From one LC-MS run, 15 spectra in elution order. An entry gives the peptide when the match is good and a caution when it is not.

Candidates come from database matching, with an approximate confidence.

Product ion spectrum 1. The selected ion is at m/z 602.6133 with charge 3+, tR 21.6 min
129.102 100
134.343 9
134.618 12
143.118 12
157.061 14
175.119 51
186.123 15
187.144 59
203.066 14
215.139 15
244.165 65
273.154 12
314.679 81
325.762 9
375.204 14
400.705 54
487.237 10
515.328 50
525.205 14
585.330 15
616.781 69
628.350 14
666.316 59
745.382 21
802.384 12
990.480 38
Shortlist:
* SDSGKVSTEN[Deamidated]GDAPRER: fairly high, 90%
Mods: deamidation on N10; Formula: C70H116N24O32; Explained intensity: 45%; From protein: Brefeldin A-inhibited guanine nucleotide-exchange protein 2 (ARFGEF2, Q9Y6D5); Order not fixed by the main ion series: S1-D2, S3-K5, S7-N10, G11-D12, A13-E16
Labelled peaks: {"175.119": "y1", "628.350": "y5", "314.679": "y5(2+)", "400.705": "y7(2+)", "616.781": "y11(2+)", "666.316": "y12(2+)", "802.384": "y15(2+)", "203.066": "b2", "186.123": "internal GK", "273.154": "internal SGK"}

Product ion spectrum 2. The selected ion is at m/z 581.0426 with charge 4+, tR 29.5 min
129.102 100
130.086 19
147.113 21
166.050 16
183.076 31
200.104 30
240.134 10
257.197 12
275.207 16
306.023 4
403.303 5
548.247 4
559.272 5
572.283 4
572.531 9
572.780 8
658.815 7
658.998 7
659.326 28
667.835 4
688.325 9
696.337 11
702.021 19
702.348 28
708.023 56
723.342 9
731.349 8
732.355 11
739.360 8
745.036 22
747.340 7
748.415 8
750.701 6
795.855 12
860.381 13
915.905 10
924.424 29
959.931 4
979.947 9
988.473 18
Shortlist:
* KSEKPLENDTGFQAQDISGQK with an M+1 precursor: low, 45%
* KSEKPLEN[Deamidated]DTGFQAQDISGQK: very low, 5%
The 1 Da shift has two readings: isotope or deamidation.
Labelled peaks for the leading candidate: {"147.113": "y1", "924.424": "y17(2+)", "988.473": "y18(2+)", "659.326": "y18(3+)", "702.348": "y19(3+)", "731.349": "y20(3+)", "129.102": "y1-18", "130.086": "y1-17"}

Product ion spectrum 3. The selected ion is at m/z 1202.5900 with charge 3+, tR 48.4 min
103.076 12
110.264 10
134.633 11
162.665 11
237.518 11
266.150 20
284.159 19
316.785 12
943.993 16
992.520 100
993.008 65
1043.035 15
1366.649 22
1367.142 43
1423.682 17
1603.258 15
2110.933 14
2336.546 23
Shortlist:
* ITSVSTGNLC[Carbamidomethyl]TEEQ[Deamidated]TPPPRPEAYPIPTQTYTR: low, 45%
* ITSVSTGN[Deamidated]LC[Carbamidomethyl]TEEQTPPPRPEAYPIPTQTYTR: very low, 5%
These differ only in where the modification sits.
Labelled peaks for the leading candidate: {"943.993": "y16(2+)", "992.520": "y17(2+)", "1043.035": "y18(2+)", "1367.142": "y23(2+)", "1423.682": "y24(2+)", "1603.258": "y28(2+)", "284.159": "b3-18"}

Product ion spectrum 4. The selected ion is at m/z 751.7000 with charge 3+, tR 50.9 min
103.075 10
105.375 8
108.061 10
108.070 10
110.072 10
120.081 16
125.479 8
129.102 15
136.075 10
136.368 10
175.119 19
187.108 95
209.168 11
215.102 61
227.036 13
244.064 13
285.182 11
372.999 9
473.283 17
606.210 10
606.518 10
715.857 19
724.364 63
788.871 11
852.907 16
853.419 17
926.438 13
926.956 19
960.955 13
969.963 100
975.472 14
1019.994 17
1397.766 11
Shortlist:
* DVVSFEQPEFSVSRGDQVAR with an M+1 precursor: medium, 75%
* DVVSFEQ[Deamidated]PEFSVSRGDQVAR: very low, 5%
The 1 Da shift has two readings: isotope or deamidation.
Labelled peaks for the leading candidate: {"175.119": "y1", "473.283": "y4", "724.364": "y13(2+)", "852.907": "y15(2+)", "926.438": "y16(2+)", "969.963": "y17(2+)", "215.102": "b2", "715.857": "y13-17(2+)", "960.955": "y17-18(2+)", "187.108": "a2", "120.081": "immonium F"}

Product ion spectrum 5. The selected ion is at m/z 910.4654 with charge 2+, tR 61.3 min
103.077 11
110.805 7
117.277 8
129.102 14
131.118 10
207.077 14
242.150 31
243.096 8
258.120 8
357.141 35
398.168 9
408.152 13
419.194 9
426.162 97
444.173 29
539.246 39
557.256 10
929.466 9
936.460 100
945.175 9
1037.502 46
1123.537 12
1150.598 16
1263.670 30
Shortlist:
* [Acetyl]-EANSIIITPGYGLC[Carbamidomethyl]AAK: low, 40%
Labelled peaks: {"936.460": "y9", "1037.502": "y10", "1150.598": "y11", "1263.670": "y12", "243.096": "b2", "357.141": "b3", "444.173": "b4", "557.256": "b5", "129.102": "y1-18", "426.162": "b4-18", "539.246": "b5-18", "419.194": "internal TPGY"}

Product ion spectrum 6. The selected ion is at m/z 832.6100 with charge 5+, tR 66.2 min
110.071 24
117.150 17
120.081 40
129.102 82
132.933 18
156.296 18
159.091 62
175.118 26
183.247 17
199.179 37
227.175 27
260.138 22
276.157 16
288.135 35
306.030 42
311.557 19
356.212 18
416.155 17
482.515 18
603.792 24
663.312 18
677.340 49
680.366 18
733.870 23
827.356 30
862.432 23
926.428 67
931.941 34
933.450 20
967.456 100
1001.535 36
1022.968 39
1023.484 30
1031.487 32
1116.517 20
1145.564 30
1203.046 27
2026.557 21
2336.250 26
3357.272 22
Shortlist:
* LKAQAHAENNEFITWNDIQAC[Carbamidomethyl]VDHVNLVVQEEHER with an M+2 precursor: low, 50%
* LKAQAHAENNEFITWN[Deamidated]DIQAC[Carbamidomethyl]VDHVNLVVQEEHER with an M+1 precursor: very low, 35%
The 1 Da shift has two readings: isotope or deamidation.
From protein: Ras GTPase-activating-like protein IQGAP1 (IQGAP1, P46940)
Labelled peaks for the leading candidate: {"175.118": "y1", "827.356": "y6", "926.428": "y7", "931.941": "y15(2+)", "967.456": "y16(2+)", "1031.487": "y17(2+)", "603.792": "b11(2+)", "733.870": "b13(2+)", "1022.968": "y17-17(2+)", "260.138": "internal TW-28", "288.135": "internal TW", "416.155": "internal WND", "110.071": "immonium H", "120.081": "immonium F", "159.091": "immonium W"}

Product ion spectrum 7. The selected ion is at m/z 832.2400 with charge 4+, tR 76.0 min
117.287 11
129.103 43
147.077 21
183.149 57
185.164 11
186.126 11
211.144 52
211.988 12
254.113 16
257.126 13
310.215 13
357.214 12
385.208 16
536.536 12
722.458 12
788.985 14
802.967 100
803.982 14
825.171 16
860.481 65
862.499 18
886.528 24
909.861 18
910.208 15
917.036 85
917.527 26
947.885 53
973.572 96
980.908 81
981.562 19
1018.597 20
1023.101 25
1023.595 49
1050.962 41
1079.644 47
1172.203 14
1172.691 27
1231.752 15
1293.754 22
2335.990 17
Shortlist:
* SSPLVNAALEGKLVLLDGIHRVNAGTLAVLQR with an M+1 precursor: medium, 80%
* SSPLVN[Deamidated]AALEGKLVLLDGIHRVNAGTLAVLQR: very low, 10%
The 1 Da shift has two readings: isotope or deamidation.
From protein: von Willebrand factor A domain-containing protein 8 (VWA8, A3KMH1)
Labelled peaks for the leading candidate: {"802.967": "y15(2+)", "860.481": "y16(2+)", "917.036": "y17(2+)", "973.572": "y18(2+)", "1023.101": "y19(2+)", "1079.644": "y20(2+)", "1172.203": "y22(2+)", "862.499": "y24(3+)", "909.861": "y26(3+)", "947.885": "y27(3+)", "980.908": "y28(3+)", "1018.597": "y29(3+)", "1050.962": "y30(3+)", "385.208": "b4", "254.113": "b3-18", "147.077": "a2", "357.214": "a4", "183.149": "internal PL-28", "211.144": "internal PL", "257.126": "internal NAA", "310.215": "internal PLV", "1023.595": "y19(2+) iso1"}

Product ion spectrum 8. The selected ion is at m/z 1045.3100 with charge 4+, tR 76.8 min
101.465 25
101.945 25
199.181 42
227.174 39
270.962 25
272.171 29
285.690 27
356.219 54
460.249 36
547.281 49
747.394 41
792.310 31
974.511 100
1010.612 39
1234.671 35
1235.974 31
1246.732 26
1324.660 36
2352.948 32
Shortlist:
* ILEVSGVDLQNASHSEAVEAIKNAGNPVVFIVQSLSSTPR with an M+2 precursor: very low, 20%
* ILEVSGVDLQNASHSEAVEAIKN[Deamidated]AGNPVVFIVQSLSSTPR with an M+1 precursor: very low, 10%
* ILEVSGVDLQN[Deamidated]ASHSEAVEAIKNAGNPVVFIVQSLSSTPR with an M+1 precursor: very low, 10%
* ILEVSGVDLQNASHSEAVEAIKNAGN[Deamidated]PVVFIVQSLSSTPR with an M+1 precursor: very low, 10%
The 1 Da shift has two readings: isotope or deamidation.
Labelled peaks for the leading candidate: {"272.171": "y2", "460.249": "y4", "547.281": "y5", "747.394": "y7", "974.511": "y9", "1234.671": "y11", "227.174": "b2", "356.219": "b3", "199.181": "a2"}

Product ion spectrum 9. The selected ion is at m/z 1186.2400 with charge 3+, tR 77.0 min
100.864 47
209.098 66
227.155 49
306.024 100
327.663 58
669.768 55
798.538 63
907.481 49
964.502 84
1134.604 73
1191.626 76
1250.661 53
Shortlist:
* FFGQSIHGEM[Oxidation]DLN[Deamidated]GDGLTDVTIGGLGGAALFWSR with an M+1 precursor: very low, 35%
* FFGQSIHGEM[Oxidation]DLNGDGLTDVTIGGLGGAALFWSR with an M+2 precursor: very low, 25%
The 1 Da shift has two readings: isotope or deamidation.
Labelled peaks for the leading candidate: {"907.481": "y8", "964.502": "y9", "1134.604": "y11", "1191.626": "y12"}

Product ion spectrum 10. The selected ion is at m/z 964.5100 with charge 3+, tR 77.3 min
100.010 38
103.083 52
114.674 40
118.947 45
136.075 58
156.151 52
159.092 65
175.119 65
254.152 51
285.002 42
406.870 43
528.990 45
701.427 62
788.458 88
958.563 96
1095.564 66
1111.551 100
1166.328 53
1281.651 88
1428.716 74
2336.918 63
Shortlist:
* TGISSSHLQALWIGYSTEGLSAALASLR with an M+2 precursor: low, 60%
Labelled peaks: {"175.119": "y1", "701.427": "y7", "788.458": "y8", "958.563": "y10", "1095.564": "b11", "1281.651": "b12", "254.152": "b3-18", "136.075": "immonium Y", "159.092": "immonium W"}

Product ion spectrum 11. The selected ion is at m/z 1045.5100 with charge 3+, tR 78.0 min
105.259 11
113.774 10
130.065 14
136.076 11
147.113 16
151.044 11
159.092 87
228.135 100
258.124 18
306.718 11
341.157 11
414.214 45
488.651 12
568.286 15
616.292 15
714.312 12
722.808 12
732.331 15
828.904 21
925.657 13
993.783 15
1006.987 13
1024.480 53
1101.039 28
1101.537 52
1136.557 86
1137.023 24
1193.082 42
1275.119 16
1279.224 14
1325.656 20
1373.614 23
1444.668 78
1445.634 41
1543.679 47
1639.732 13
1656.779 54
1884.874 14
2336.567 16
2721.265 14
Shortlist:
* LNWATYLASTENIIVASFDGRGSGYQGDK with an M+1 precursor: very low, 25%
Labelled peaks: {"147.113": "y1", "1024.480": "y10", "1373.614": "y13", "1444.668": "y14", "1656.779": "y16", "828.904": "y16(2+)", "1006.987": "y19(2+)", "1101.039": "y21(2+)", "1136.557": "y22(2+)", "1193.082": "y23(2+)", "228.135": "b2", "414.214": "b3", "714.312": "y14-17(2+)", "568.286": "b5-18", "732.331": "b6-17", "258.124": "internal WA", "136.076": "immonium Y", "159.092": "immonium W", "1101.537": "y21(2+) iso1"}

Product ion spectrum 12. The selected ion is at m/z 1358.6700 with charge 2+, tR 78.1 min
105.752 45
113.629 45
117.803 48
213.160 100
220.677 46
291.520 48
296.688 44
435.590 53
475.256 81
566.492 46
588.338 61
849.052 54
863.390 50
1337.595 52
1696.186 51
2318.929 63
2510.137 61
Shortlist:
* IVFDILAN[Deamidated]YLSEESLADYEHFVK: very low, 35%
* IVFDILANYLSEESLADYEHFVK with an M+1 precursor: very low, 25%
The 1 Da shift has two readings: isotope or deamidation.
Labelled peaks for the leading candidate: {"213.160": "b2", "475.256": "b4", "588.338": "b5"}

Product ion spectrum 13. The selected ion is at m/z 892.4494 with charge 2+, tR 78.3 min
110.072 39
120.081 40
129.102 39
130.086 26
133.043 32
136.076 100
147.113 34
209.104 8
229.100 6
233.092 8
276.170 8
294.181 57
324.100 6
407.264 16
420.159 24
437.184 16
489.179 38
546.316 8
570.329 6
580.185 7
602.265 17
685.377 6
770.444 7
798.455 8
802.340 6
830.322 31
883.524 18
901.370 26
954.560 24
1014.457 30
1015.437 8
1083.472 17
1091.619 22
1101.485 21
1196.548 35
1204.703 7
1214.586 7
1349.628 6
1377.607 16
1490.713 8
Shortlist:
* C[Pyro-carbamidomethyl]IYC[Carbamidomethyl]IHALSLYLFK: medium, 70%
Labelled peaks: {"147.113": "y1", "294.181": "y2", "407.264": "y3", "570.329": "y4", "770.444": "y6", "883.524": "y7", "954.560": "y8", "1091.619": "y9", "546.316": "y9(2+)", "1204.703": "y10", "420.159": "b3", "580.185": "b4", "830.322": "b6", "901.370": "b7", "1014.457": "b8", "1101.485": "b9", "1214.586": "b10", "1377.607": "b11", "1490.713": "b12", "129.102": "y1-18", "130.086": "y1-17", "276.170": "y2-18", "1083.472": "b9-18", "1196.548": "b10-18", "229.100": "a2", "802.340": "a6", "1349.628": "a11", "209.104": "internal HA", "324.100": "internal YC[Carbamidomethyl]", "437.184": "internal IYC[Carbamidomethyl]", "110.072": "immonium H", "120.081": "immonium F", "133.043": "immonium C(cam)", "136.076": "immonium Y"}

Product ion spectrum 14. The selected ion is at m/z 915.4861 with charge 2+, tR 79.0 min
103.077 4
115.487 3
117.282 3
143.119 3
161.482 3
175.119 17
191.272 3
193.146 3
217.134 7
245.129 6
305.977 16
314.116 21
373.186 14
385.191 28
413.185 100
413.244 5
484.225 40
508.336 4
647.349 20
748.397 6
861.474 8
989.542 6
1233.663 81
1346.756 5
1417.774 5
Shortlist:
* C[Pyro-carbamidomethyl]VAVALPFQLTPFLDR: medium, 70%
Labelled peaks: {"175.119": "y1", "647.349": "y5", "748.397": "y6", "861.474": "y7", "989.542": "y8", "1233.663": "y10", "1346.756": "y11", "1417.774": "y12", "314.116": "b3", "413.185": "b4", "484.225": "b5", "385.191": "a4", "217.134": "internal PF-28", "245.129": "internal PF", "373.186": "internal PFQ"}

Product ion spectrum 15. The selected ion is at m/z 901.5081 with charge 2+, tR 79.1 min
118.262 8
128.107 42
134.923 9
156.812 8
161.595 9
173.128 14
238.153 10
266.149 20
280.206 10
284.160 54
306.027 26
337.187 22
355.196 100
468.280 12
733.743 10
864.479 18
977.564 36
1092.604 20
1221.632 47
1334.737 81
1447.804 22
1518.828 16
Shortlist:
* [Acetyl]-LQAILEDIQVTLFTR: medium, 75%
Labelled peaks: {"864.479": "y7", "977.564": "y8", "1092.604": "y9", "1221.632": "y10", "1334.737": "y11", "1447.804": "y12", "1518.828": "y13", "284.160": "b2", "355.196": "b3", "468.280": "b4", "266.149": "b2-18", "337.187": "b3-18", "128.107": "a1"}

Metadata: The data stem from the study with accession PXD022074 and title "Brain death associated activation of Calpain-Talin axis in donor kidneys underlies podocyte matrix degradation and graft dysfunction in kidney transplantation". The sample was prepared from Homo sapiens. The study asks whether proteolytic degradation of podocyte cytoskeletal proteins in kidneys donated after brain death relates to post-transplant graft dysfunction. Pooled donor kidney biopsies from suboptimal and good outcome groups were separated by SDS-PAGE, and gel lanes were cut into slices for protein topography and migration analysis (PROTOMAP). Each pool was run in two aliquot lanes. Sample conditions: run type: fraction series; material: kidney cortex biopsy, pooled; fraction: gel slice 05. The enzyme used for digestion was trypsin. What were the spectra measured on? Q Exactive HF.